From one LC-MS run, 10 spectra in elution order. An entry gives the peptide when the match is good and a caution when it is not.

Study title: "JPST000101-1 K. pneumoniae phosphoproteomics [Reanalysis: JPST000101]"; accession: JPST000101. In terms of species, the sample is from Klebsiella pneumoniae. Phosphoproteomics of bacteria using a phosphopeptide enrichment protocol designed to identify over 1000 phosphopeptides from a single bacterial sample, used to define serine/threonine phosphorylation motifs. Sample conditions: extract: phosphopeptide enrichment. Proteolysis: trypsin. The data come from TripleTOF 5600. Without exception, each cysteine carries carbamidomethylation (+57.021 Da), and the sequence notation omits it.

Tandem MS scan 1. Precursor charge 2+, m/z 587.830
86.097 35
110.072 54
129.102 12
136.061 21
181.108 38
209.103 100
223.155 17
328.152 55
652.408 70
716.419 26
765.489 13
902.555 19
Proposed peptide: HAHIPVM(+15.99)VVR [60%] / anything else [40%]
Measured neutral mass: 1173.645 Da
Assignments: 209.103 -> b2+, 328.152 -> b3-H2O+, 110.072 -> H immonium, 181.108 -> a2+, 86.097 -> L/I immonium, 716.419 -> y6+, 902.555 -> y8-CH4SO+

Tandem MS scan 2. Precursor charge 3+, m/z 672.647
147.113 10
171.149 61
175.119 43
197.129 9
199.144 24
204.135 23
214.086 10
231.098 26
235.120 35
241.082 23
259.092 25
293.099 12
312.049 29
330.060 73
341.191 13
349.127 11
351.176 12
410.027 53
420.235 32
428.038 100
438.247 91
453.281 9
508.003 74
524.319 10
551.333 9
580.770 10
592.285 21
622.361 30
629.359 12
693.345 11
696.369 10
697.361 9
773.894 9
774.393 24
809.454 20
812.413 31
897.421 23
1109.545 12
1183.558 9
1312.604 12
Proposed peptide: EELGS(+79.97)TGFENHIAIPHGK [70%] / EELGST(+79.97)GFENHIAIPHGK [20%]
The doubt is over which residue is modified.
Measured neutral mass: 2014.919 Da
Assignments (first sequence): 438.247 -> y4+, 420.235 -> y4-H2O+, 622.361 -> y6+, 231.098 -> a2+, 259.092 -> b2+, 241.082 -> b2-H2O+, 204.135 -> y2+, 341.191 -> y3+, 147.113 -> y1+, 551.333 -> y5+, 773.894 -> y15-H3PO4++

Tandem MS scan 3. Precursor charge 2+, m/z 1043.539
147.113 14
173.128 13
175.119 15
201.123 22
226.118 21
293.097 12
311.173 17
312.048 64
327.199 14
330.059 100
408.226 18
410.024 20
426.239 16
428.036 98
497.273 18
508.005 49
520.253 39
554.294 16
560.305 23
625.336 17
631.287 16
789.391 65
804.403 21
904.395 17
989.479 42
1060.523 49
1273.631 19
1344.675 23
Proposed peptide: SLATAAGAVAGGVAGQGVQGAMNK [90%]
Monoisotopic mass: 2085.0637 Da | Share of listed intensity explained: 38% | Measured neutral mass: 2085.063 Da | Order not shown by the fragments: S1-L2, A3-V9, G11-V13, G15-Q16, G17-Q19, G20-N23
Assignments: 1060.523 -> y11+, 989.479 -> y10+, 520.253 -> y5+, 1344.675 -> y15+, 201.123 -> b2+, 804.403 -> y8+, 1273.631 -> y14+, 497.273 -> b6-H2O+, 625.336 -> b8-H2O+, 554.294 -> b7-H2O+, 631.287 -> y6-NH3+, 426.239 -> b5-H2O+, 147.113 -> y1+, 173.128 -> a2+

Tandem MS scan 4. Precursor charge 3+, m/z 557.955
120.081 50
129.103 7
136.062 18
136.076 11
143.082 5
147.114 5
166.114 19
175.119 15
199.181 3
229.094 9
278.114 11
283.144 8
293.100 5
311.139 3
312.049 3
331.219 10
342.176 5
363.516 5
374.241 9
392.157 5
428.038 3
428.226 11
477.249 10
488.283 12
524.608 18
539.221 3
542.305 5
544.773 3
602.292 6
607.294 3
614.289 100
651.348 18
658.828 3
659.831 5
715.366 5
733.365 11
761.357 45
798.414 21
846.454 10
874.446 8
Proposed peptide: VRGDADFIFYNNLK [99%]
Monoisotopic mass: 1670.8417 Da | Share of listed intensity explained: 71% | Measured neutral mass: 1670.843 Da | Order not shown by the fragments: V1-D4, A5-D6, N12-L13
Assignments: 614.289 -> b6+, 120.081 -> b2-NH3++, 761.357 -> b7+, 798.414 -> y6+, 651.348 -> y5+, 488.283 -> y4+, 278.114 -> int YN, 428.226 -> b4+, 136.076 -> Y immonium, 733.365 -> a7+, 846.454 -> a8+, 229.094 -> int NN, 374.241 -> y3+, 283.144 -> int FY-CO, 874.446 -> b8+, 129.103 -> y1-H2O+, 392.157 -> int YNN, 147.114 -> y1+, 342.176 -> int NNL, 311.139 -> int FY

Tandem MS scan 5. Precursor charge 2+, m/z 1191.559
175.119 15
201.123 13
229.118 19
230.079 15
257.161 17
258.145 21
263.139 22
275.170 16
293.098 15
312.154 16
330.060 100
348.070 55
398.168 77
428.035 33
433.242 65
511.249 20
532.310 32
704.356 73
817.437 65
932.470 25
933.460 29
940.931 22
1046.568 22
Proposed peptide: S(+79.97)VNDIKDDEQILDLGDVSAQK [90%]
Monoisotopic mass: 2381.0999 Da | Share of listed intensity explained: 58% | Measured neutral mass: 2381.103 Da | Order not shown by the fragments: S1-L12, G15-D16, S18-A19, Q20-K21
Assignments: 398.168 -> b4-H3PO4+, 704.356 -> y7+, 433.242 -> y4+, 817.437 -> y8+, 532.310 -> y5+, 932.470 -> y9+, 258.145 -> y2-NH3+, 511.249 -> b5-H3PO4+, 229.118 -> int DI, 257.161 -> y2-H2O+, 275.170 -> y2+, 230.079 -> int ND, 201.123 -> int DI-CO

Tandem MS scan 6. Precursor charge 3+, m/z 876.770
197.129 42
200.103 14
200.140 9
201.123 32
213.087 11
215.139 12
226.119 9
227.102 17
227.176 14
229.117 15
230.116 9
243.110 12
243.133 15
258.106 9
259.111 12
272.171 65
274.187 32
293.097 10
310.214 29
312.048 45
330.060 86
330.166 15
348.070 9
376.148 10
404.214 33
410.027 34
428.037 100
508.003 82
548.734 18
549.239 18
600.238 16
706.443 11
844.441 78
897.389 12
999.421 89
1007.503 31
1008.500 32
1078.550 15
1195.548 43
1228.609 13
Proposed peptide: AQAEKY(+79.97)EVPVIIEAYPETLAGEK [90%]
Monoisotopic mass: 2627.2772 Da | Share of listed intensity explained: 35% | Measured neutral mass: 2627.288 Da | Order not shown by the fragments: A1-Q2, A3-V8, I11-E13, P16-L19, A20-K23
Assignments: 999.421 -> b8+, 844.441 -> y8+, 1195.548 -> b10+, 404.214 -> y4+, 1008.500 -> y9+ isotope, 1007.503 -> y9+, 310.214 -> int PVI, 549.239 -> b9++ isotope, 548.734 -> b9++, 1078.550 -> y10+, 200.103 -> b2+, 258.106 -> int AGE

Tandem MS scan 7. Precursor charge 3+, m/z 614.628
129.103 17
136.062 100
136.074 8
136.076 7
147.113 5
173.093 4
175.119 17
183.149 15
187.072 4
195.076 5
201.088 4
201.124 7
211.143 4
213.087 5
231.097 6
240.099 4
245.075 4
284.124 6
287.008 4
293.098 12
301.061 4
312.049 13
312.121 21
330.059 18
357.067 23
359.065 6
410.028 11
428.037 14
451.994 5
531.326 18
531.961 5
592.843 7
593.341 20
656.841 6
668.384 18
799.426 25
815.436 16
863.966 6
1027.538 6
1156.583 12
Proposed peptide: EEAAEGVEDIMHTLAAR [90%]
Monoisotopic mass: 1840.8625 Da | Share of listed intensity explained: 26% | Measured neutral mass: 1840.862 Da | Order not shown by the fragments: E1-E5, G6-V7, D9-I10, T13-A16
Assignments: 799.426 -> y7+, 312.121 -> b3-H2O+, 531.326 -> y5+, 668.384 -> y6+, 175.119 -> y1+, 1156.583 -> y10+, 1027.538 -> y9+, 656.841 -> y12++, 231.097 -> a2+

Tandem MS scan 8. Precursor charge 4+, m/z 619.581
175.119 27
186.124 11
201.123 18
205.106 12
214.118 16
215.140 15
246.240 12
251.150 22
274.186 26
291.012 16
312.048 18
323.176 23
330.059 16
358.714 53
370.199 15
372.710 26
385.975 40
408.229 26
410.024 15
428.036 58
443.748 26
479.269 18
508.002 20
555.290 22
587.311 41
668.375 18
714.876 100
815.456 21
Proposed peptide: HLHLSGVAAALSESSYALLEHAAK [90%]
Monoisotopic mass: 2474.2918 Da | Share of listed intensity explained: 34% | Measured neutral mass: 2474.295 Da | Order not shown by the fragments: H1-L2, H3-G6, L11-L18, E20-K24
Assignments: 408.229 -> b8++, 443.748 -> b9++, 372.710 -> b7++, 323.176 -> b6++, 555.290 -> y5+, 251.150 -> b2+, 815.456 -> b8+, 201.123 -> y2-NH3+, 668.375 -> y6+, 479.269 -> b10++, 214.118 -> int AAA, 370.199 -> b3-H2O+

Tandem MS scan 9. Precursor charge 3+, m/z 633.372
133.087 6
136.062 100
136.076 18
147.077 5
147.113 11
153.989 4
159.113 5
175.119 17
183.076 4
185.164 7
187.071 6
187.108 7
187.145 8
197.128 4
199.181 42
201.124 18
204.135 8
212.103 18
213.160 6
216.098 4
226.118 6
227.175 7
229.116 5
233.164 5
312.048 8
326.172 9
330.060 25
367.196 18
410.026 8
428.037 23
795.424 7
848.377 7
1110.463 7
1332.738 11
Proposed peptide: LLPNKPVEVIDSLLYGK [90%]
Monoisotopic mass: 1897.0925 Da | Share of listed intensity explained: 31% | Measured neutral mass: 1897.094 Da | Order not shown by the fragments: P3-K5, P6-I10, D11-L14
Assignments: 199.181 -> a2+, 136.076 -> Y immonium, 367.196 -> y3+, 147.113 -> y1+, 1332.738 -> y12+, 326.172 -> int PVE, 204.135 -> y2+, 795.424 -> y7+, 227.175 -> b2+, 187.108 -> y2-NH3+

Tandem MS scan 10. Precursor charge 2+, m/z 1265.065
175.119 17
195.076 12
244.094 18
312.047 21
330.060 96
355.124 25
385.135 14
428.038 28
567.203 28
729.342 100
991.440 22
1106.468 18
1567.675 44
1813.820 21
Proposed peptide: EAGDETIVFTNFVDFDSSWGHR [90%]
Monoisotopic mass: 2528.1244 Da | Share of listed intensity explained: 57% | Measured neutral mass: 2528.115 Da | Order not shown by the fragments: E1-I7, V8-F9, T10-V13, F15-D16, S17-H21
Assignments: 729.342 -> y6+, 1567.675 -> y13+, 355.124 -> b4-H2O+, 991.440 -> y8+, 1813.820 -> y15+, 1106.468 -> y9+, 244.094 -> int AGD, 175.119 -> y1+